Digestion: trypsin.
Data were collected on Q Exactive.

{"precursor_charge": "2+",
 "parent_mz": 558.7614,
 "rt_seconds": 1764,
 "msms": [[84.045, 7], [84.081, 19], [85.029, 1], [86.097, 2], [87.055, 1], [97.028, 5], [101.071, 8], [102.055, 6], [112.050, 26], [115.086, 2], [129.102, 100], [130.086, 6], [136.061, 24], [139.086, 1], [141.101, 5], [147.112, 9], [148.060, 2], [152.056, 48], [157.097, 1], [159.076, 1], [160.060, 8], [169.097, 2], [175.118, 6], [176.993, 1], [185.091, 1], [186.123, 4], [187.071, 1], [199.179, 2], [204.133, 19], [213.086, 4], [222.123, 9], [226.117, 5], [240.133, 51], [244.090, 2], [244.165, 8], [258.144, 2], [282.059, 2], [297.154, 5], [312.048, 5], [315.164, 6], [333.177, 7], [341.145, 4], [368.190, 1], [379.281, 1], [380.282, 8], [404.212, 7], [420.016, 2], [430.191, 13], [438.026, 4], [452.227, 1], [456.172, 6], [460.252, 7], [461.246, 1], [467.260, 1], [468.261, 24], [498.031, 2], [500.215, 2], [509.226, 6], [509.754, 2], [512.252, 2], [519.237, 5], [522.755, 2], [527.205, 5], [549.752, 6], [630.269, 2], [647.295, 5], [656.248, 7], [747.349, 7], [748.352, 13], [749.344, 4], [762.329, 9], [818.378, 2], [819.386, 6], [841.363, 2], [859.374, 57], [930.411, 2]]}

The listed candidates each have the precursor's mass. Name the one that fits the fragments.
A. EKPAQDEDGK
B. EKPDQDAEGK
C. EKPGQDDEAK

B, sequence EKPDQDAEGK. How many b and y ions does each candidate match? 6 for A, 10 for B and 5 for C.

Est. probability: 99%
Annotated peaks: y1+ 147.112; y2+ 204.133; y3+ 333.177; y4+ 404.212; y5+ 519.237; y6+ 647.295; y7+ 762.329; y8+ 859.374; y8++ 430.191; b2+ 258.144; y1-H2O+ 129.102; y1-NH3+ 130.086; y2-H2O+ 186.123; y3-H2O+ 315.164; y6-NH3+ 630.269; y8-H2O+ 841.363; b2-H2O+ 240.133; a1+ 102.055; prec-H2O++ 549.752; int. PDQ 341.145; int. PDQD 456.172; int. PDQDA 527.205; int. PDQDAE 656.248; imm. E-H2O 84.045; imm. K-NH3 84.081; imm. Q 101.071